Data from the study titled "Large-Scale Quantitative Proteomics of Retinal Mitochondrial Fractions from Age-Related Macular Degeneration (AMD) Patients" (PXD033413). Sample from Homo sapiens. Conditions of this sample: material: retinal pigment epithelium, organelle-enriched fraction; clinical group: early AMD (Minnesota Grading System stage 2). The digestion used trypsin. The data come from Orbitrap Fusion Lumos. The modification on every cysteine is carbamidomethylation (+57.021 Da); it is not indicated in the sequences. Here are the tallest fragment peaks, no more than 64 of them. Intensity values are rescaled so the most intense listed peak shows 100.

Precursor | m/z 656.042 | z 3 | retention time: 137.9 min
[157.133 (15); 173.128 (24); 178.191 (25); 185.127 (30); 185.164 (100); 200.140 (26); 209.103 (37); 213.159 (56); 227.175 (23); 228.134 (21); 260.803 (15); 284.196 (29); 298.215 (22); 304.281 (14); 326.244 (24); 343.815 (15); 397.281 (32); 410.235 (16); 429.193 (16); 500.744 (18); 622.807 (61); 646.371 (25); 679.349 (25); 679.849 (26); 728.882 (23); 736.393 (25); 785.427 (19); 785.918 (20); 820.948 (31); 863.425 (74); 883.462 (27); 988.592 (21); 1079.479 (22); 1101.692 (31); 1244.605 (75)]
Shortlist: {"VILALVLPFHPYVENGGK": "highly likely"}
Chemical formula: C95H148N22O23
Monoisotopic mass: 1965.1088 Da
Cleavages seen: 8 of 17
Organism: Homo sapiens
Measured neutral mass: 1965.104 Da
Order not shown by the fragments: V1-I2, P8-F9, P11-K18
Fragment matches:
y8	863.425
y9^2	500.744
y11	1244.605
y11^2	622.807
y12^2	679.349
y13^2	728.882
y14^2	785.427
y15^2	820.948
b2	213.159
b3	326.244
b4	397.281
a2	185.164
LA-28 internal	157.133
LA internal	185.127
IL internal	227.175
ALV internal	284.196
ILA internal	298.215
y12^2 13C	679.849